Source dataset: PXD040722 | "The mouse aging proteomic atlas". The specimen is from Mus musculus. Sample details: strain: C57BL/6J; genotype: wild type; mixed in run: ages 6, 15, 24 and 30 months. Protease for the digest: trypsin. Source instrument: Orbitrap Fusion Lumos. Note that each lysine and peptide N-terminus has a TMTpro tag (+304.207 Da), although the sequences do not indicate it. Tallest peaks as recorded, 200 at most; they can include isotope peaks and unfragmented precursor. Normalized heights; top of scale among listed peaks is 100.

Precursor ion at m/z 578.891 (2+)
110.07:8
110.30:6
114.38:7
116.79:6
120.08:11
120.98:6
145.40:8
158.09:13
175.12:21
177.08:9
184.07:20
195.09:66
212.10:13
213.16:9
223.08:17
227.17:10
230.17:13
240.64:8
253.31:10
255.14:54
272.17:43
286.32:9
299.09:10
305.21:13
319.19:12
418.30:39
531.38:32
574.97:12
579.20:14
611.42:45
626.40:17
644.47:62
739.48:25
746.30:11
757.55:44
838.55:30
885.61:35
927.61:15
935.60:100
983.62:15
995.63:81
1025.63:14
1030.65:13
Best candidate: ILLLQPR
Certainty: 0.90
PTMs: only the fixed ones; Formula: C48[13C]7H98N12[15N]2O12; Neutral mass: 1155.767 Da; Order not fixed by the main ion series: none
Annotated peaks: 158.09 -> y1-17 | 175.12 -> y1 | 255.14 -> y2-17 | 272.17 -> y2 | 305.21 -> tag ion | 418.30 -> b1 | 531.38 -> b2 | 626.40 -> y5 | 644.47 -> b3 | 739.48 -> y6 | 757.55 -> b4 | 885.61 -> b5